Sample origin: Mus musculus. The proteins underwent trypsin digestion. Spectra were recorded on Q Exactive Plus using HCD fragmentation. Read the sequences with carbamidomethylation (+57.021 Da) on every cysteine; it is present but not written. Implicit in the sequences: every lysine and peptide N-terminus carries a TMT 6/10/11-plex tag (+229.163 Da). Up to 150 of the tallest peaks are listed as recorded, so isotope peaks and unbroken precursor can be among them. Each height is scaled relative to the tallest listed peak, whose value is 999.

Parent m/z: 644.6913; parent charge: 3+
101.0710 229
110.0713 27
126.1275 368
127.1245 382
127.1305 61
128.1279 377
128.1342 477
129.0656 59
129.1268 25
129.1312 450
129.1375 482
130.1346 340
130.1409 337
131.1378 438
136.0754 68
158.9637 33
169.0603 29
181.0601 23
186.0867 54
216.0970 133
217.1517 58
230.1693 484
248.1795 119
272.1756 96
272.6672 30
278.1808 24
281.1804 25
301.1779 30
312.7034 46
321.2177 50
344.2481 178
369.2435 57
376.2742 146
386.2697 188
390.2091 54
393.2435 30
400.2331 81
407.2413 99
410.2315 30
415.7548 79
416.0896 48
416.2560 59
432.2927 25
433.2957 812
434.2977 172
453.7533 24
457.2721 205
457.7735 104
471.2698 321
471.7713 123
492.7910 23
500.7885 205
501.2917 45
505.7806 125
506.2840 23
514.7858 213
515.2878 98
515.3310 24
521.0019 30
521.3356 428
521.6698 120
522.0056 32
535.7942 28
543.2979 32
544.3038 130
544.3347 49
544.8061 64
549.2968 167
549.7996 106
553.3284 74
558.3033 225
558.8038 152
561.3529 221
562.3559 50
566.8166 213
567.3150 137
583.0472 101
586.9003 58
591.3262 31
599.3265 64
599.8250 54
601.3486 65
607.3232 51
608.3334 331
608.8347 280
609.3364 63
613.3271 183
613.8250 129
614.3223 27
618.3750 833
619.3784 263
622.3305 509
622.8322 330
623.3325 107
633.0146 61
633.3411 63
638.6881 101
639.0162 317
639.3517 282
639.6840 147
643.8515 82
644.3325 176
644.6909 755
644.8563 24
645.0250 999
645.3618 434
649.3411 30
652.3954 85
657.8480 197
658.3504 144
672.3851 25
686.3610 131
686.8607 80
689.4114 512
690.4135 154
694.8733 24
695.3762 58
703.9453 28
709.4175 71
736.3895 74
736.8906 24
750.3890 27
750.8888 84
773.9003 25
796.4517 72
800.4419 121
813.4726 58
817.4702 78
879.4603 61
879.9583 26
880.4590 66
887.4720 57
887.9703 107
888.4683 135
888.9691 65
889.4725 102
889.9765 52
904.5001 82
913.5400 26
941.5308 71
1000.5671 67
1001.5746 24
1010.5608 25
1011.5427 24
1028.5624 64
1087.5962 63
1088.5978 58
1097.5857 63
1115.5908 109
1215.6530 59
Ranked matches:
#1 RPSVGSQSSQAGQGK (secure)
Mods: only the fixed ones
Molecular formula: C74[13C]8H140N24[15N]2O27
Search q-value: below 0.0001
Source protein: Histone lysine demethylase PHF8 (Phf8, Q80TJ7)
Position in protein: 982-996
Measured neutral mass: 1931.052 Da
Explained peaks: 645.03 = prec 3+ M+1, 618.38 = y4, 433.30 = y2, 644.69 = prec 3+, 689.41 = y5, 622.33 = b10 2+, 230.17 = whole tag, 129.14 = tag reporter, 128.13 = tag reporter, 129.13 = tag reporter, 131.14 = tag reporter, 645.36 = prec 3+ M+2, 127.12 = tag reporter, 128.13 = tag reporter, 126.13 = tag reporter, 130.13 = tag reporter, 130.14 = tag reporter, 622.83 = b10 2+ M+1, 471.27 = b7 2+, 639.02 = prec-NH3 3+, 639.35 = prec-NH3 3+ M+1, 619.38 = y4 M+1, 101.07 = Q immonium, 558.30 = b9 2+, 561.35 = y3, 514.79 = b8 2+, 657.85 = b11 2+, 386.27 = b1, 613.33 = b10-H2O 2+, 434.30 = y2 M+1, 549.30 = b9-H2O 2+, 690.41 = y5 M+1, 558.80 = b9 2+ M+1, 639.68 = prec-NH3 3+ M+2, 376.27 = y1, 658.35 = b11 2+ M+1, 216.10 = int(SQ), 686.36 = b12 2+, 613.83 = b10-H2O 2+ M+1, 505.78 = b8-H2O 2+, 471.77 = b7 2+ M+1, 800.44 = y6-NH3, 1115.59 = b9, 623.33 = b10 2+ M+2, 549.80 = b9-H2O 2+ M+1, 638.69 = prec-H2O 3+, 407.24 = b6 2+, 515.29 = b8 2+ M+1, 652.40 = b4-NH3, 904.50 = y7, 686.86 = b12 2+ M+1, 817.47 = y6, 553.33 = b3-NH3, 796.45 = b6-NH3, 709.42 = b5-NH3, 941.53 = b7, 1000.57 = a8, 601.35 = y4-NH3, 1028.56 = b8, 1087.60 = a9, 1097.59 = b9-H2O, 127.13 = tag reporter, 129.07 = int(AG), 1088.60 = a9 M+1, 813.47 = b6, 217.15 = y2 2+, 887.47 = y7-NH3, 186.09 = int(GQ), 562.36 = y3 M+1, 301.18 = y4-NH3 2+, 272.67 = y3-NH3 2+, 649.34 = b11-NH3 2+, 750.39 = b13 2+, 614.32 = b10-H2O 2+ M+2, 913.54 = a7, 672.39 = y5-NH3, 129.13 = tag reporter, 1010.56 = b8-H2O, 281.18 = y3 2+, 773.90 = y14 2+, 1001.57 = a8 M+1, 1011.54 = b8-NH3, 506.28 = b8-H2O 2+ M+1